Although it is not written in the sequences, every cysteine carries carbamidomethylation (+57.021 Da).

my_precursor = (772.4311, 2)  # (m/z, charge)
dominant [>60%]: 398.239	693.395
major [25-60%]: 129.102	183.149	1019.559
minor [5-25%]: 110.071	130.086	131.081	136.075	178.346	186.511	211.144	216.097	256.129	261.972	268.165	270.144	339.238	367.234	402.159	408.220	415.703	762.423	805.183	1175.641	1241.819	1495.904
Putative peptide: SAPLGVSAVLHNPPGK
Conf.: 90%
PTMs: none; Elemental formula: C69H114N20O20; Calculated monoisotopic mass: 1542.8518 Da; Explained intensity: 76%
What each peak is: {"y4": 398.239, "y7": 762.423, "y10": 1019.559, "y12": 1175.641, "y14²⁺": 693.395, "b3": 256.129, "y1-H2O": 129.102, "y1-NH3": 130.086, "b5-H2O": 408.220, "a2": 131.081, "PL-CO internal": 183.149, "PL internal": 211.144, "PLG internal": 268.165, "PLGV internal": 367.234, "imm. H": 110.071}

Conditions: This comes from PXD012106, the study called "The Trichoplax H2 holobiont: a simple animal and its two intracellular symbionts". The analysed material came from Trichoplax sp. H2. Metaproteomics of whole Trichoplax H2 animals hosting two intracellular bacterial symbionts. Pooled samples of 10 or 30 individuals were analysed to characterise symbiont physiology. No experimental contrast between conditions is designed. The sample: material: whole animals. Enzymatic digestion was performed using trypsin. MS/MS on Q Exactive, fragmentation by HCD.